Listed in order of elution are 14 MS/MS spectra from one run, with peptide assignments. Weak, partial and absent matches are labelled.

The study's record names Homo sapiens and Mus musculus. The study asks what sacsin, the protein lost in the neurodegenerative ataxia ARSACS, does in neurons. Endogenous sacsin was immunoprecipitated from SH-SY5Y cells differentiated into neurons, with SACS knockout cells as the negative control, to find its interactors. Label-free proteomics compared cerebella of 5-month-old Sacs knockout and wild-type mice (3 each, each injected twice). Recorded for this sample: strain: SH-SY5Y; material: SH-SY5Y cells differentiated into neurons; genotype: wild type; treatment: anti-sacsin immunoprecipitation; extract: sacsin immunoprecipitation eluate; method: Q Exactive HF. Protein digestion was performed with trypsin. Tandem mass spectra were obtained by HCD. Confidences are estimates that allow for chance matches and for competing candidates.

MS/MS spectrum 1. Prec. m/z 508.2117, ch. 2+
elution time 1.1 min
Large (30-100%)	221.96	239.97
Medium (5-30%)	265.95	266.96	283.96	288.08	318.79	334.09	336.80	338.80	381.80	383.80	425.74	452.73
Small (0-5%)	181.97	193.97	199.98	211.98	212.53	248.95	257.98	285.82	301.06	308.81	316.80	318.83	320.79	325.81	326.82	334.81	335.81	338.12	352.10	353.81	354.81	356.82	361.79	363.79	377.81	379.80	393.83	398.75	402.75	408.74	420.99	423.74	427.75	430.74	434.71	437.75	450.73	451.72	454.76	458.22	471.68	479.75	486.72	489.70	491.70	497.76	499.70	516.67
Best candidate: none found

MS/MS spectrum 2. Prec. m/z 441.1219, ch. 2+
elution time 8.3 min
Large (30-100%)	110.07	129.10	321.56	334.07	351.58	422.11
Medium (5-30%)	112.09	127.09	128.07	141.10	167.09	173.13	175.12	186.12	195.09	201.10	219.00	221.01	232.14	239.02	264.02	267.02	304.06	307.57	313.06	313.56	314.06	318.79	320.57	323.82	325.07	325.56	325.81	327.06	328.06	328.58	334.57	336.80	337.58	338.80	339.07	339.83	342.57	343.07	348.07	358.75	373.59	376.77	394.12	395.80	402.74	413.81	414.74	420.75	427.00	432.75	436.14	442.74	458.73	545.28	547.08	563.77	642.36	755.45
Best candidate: no reliable match

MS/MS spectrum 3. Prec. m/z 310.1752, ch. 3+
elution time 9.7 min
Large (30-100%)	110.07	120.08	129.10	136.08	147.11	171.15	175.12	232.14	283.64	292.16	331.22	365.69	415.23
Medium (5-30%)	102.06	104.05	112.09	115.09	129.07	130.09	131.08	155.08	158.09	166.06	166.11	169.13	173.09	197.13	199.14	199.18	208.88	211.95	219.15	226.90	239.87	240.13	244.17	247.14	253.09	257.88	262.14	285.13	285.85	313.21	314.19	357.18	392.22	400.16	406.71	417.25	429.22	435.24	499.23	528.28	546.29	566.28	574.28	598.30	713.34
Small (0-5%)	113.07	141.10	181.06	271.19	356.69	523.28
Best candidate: VVFHDRR (0.99)
Calculated monoisotopic mass: 927.5039 Da
Error: -0.1 ppm
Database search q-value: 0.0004
Labelled peaks:
y1 175.12
y2 331.22
y2²⁺ 166.11
y4²⁺ 292.16
y5²⁺ 365.69
y6²⁺ 415.23
b2 199.14
b5 598.30
y1-NH3 158.09
y2-H2O 313.21
y2-NH3 314.19
y3-NH3 429.22
y4-NH3 566.28
y4-NH3²⁺ 283.64
y5-H2O²⁺ 356.69
y5-NH3²⁺ 357.18
y6-NH3²⁺ 406.71
a2 171.15
VF-CO internal 219.15
VF internal 247.14
HD internal 253.09
FH internal 285.13
FHD internal 400.16
VFHD internal 499.23
Imm-H 110.07
Imm-R-NH3 112.09
Imm-F 120.08

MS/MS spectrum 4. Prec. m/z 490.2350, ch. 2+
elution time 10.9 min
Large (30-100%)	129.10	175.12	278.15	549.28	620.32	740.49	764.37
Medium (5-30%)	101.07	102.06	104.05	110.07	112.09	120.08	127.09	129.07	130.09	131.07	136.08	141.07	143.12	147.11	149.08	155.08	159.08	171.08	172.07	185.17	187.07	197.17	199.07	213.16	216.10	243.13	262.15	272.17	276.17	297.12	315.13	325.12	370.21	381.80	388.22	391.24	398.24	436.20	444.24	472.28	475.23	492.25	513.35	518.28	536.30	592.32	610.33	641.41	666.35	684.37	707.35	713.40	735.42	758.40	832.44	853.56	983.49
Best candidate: TNGSALC[Carbamidomethyl]TR (0.99)
Calculated monoisotopic mass: 978.4553 Da
Error: +0.2 ppm
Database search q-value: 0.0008
Labelled peaks:
y1 175.12
y2 276.17
y3 436.20
y4 549.28
y5 620.32
y6 707.35
y7 764.37
b2 216.10
b2-NH3 199.07
Imm-R-NH3 112.09

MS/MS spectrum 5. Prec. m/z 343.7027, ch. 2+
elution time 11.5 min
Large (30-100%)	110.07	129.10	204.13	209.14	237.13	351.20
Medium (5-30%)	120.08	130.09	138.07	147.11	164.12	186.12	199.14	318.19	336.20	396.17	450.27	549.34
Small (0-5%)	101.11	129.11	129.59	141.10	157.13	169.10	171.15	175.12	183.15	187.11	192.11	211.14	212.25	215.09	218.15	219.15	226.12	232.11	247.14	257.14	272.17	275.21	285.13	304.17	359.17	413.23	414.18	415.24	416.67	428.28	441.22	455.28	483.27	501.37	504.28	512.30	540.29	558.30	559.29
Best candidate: none found

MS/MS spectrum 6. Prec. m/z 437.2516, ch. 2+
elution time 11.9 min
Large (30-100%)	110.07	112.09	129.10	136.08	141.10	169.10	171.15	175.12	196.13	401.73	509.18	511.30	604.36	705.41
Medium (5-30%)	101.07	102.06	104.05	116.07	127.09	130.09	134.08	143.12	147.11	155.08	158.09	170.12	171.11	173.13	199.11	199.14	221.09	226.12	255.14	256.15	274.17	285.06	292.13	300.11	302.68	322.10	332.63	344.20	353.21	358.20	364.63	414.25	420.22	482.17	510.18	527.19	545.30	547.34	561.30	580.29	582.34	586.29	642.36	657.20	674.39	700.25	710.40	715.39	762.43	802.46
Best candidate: APTGPFKR (0.80)
Labelled peaks:
y1 175.12
y4 547.34
y4²⁺ 274.17
y5 604.36
y5²⁺ 302.68
y6 705.41
y6²⁺ 353.21
y7 802.46
y7²⁺ 401.73
b2 169.10
y1-NH3 158.09
y6-H2O²⁺ 344.20
a2 141.10
Imm-R-NH3 112.09

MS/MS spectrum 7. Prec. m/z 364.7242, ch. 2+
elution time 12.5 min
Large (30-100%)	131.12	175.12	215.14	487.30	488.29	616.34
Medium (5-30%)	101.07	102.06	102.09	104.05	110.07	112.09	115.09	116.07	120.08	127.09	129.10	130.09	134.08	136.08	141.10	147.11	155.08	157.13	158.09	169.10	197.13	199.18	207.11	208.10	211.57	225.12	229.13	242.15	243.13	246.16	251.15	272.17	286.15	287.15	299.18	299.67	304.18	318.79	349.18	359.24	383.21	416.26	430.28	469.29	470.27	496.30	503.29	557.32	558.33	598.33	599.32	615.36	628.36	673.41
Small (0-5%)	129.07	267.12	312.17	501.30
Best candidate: AVAGAIAR (0.60); alternatively IGQAIAR (0.35)
Labelled peaks, taking the likeliest candidate:
y1 175.12
y2 246.16
y3 359.24
y4 430.28
y5 487.30
b3 242.15
y1-NH3 158.09
y2-NH3 229.13
y5-NH3 470.27
Imm-R-NH3 112.09

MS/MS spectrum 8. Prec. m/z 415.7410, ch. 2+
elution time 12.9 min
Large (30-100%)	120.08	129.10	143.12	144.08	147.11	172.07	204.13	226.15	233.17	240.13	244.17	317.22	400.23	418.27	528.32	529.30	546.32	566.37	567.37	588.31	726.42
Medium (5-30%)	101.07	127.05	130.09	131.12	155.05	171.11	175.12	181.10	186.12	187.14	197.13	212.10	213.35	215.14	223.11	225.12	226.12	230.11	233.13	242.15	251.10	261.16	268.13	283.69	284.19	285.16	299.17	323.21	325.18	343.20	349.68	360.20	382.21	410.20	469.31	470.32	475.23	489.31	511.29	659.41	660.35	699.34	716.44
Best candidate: NGIQTIGK (0.99)
Calculated monoisotopic mass: 829.4658 Da
Error: +2.0 ppm
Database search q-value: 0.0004
Labelled peaks:
y1 147.11
y2 204.13
y3 317.22
y4 418.27
y5 546.32
y6 659.41
b2 172.07
b3 285.16
y1-H2O 129.10
y1-NH3 130.09
y2-H2O 186.12
y5-H2O 528.32
y5-NH3 529.30
b2-NH3 155.05
b3-NH3 268.13
a2 144.08
GIQ internal 299.17
IQT-H2O internal 325.18
IQT internal 343.20
Imm-Q 101.07

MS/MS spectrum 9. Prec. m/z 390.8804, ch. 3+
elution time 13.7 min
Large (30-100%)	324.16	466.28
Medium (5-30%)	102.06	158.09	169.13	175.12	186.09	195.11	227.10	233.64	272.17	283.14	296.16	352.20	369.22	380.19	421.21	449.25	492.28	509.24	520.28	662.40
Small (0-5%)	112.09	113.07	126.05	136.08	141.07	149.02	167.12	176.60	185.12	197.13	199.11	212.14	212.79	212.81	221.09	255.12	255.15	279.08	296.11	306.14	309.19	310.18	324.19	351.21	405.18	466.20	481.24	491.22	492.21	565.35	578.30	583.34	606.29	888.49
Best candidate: NAPPEPVPPPR (0.99)
Calculated monoisotopic mass: 1169.6193 Da
Error: +0.1 ppm
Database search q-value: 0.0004
Labelled peaks:
y1 175.12
y2 272.17
y3 369.22
y3²⁺ 185.12
y4 466.28
y4²⁺ 233.64
y5 565.35
y6 662.40
y8 888.49
b2 186.09
b3 283.14
b4 380.19
b5 509.24
b6 606.29
y3-H2O 351.21
y3-NH3 352.20
y3-NH3²⁺ 176.60
y4-NH3 449.25
y10-NH3²⁺ 520.28
b5-H2O 491.22
b5-NH3 492.21
a2 158.09
a3 255.15
a5 481.24
a6 578.30
PP-CO internal 167.12
PV-CO internal 169.13
PP internal 195.11
PV internal 197.13
PE-CO internal 199.11
PE internal 227.10
PPE-H2O internal 306.14
PPE internal 324.16
PPEP internal 421.21
Imm-E 102.06
Imm-R-NH3 112.09

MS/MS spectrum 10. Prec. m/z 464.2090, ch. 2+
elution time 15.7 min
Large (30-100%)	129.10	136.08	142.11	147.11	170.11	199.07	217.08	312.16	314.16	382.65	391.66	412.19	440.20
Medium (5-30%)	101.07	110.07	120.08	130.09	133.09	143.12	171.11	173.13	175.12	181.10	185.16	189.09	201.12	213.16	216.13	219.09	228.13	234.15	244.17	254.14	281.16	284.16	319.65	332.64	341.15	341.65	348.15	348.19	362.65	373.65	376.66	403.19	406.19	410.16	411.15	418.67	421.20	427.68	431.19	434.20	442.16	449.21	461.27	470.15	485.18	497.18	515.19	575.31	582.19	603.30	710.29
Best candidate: no reliable match

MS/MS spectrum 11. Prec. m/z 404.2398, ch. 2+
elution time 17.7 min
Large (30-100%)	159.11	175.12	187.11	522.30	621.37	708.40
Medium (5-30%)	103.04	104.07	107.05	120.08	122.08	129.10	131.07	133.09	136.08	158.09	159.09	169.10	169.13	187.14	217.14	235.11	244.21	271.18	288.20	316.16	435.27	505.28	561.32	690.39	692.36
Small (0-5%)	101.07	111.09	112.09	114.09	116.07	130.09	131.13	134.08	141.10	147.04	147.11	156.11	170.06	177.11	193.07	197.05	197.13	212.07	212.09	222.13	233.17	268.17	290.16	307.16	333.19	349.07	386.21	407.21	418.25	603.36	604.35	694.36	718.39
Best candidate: VSVSFIR (0.98)
Calculated monoisotopic mass: 806.4650 Da
Error: +0.0 ppm
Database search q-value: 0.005
Labelled peaks:
y1 175.12
y2 288.20
y3 435.27
y4 522.30
y5 621.37
y6 708.40
b2 187.11
y1-NH3 158.09
y2-NH3 271.18
y3-NH3 418.25
y4-NH3 505.28
y5-H2O 603.36
y6-H2O 690.39
b2-H2O 169.10
b3-H2O 268.17
a2 159.11
SF internal 235.11
Imm-R-NH3 112.09
Imm-F 120.08

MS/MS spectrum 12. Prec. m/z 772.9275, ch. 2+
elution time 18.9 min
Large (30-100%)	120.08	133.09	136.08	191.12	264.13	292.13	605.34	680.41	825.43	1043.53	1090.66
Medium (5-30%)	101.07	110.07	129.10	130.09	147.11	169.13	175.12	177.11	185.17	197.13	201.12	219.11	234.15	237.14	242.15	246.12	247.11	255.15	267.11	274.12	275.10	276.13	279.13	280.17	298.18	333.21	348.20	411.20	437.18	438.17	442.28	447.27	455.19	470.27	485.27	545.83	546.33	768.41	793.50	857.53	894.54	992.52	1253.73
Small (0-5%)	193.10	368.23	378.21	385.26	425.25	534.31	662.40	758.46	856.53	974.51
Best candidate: QYYPVTIPLHVSK (0.99)
Calculated monoisotopic mass: 1543.8399 Da
Error: +0.4 ppm
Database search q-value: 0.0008
Protein match: Raftlin (RFTN1, Q14699)
Labelled peaks:
y1 147.11
y2 234.15
y3 333.21
y4 470.27
y6 680.41
y7 793.50
y8 894.54
y10 1090.66
y10²⁺ 545.83
y11 1253.73
b2 292.13
b3 455.19
y1-H2O 129.10
y1-NH3 130.09
y6-H2O 662.40
b2-H2O 274.12
b3-H2O 437.18
b3-NH3 438.17
a1 101.07
a2 264.13
PVT-H2O internal 280.17
PVT internal 298.18
PLH internal 348.20
PLHV internal 447.27
PLHVS internal 534.31
Imm-H 110.07
Imm-Y 136.08
y10²⁺ iso1 546.33

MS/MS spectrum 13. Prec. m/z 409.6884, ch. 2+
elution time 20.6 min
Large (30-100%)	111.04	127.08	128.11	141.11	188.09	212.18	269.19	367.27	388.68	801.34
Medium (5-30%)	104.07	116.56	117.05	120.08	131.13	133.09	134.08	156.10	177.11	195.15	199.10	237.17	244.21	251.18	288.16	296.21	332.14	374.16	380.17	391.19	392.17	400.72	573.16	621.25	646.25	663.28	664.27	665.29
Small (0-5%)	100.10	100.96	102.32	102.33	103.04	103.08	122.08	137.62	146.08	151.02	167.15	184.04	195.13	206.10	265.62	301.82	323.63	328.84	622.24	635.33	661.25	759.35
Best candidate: no reliable match

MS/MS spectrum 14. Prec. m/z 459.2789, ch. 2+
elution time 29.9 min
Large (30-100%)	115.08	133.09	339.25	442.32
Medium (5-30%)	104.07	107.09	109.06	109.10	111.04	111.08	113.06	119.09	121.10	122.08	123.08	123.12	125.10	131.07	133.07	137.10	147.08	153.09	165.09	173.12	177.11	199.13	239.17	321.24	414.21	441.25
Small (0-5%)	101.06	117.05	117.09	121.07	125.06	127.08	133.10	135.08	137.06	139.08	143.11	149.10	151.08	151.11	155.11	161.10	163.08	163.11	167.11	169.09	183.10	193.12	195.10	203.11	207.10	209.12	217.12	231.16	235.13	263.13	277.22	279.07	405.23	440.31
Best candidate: no reliable match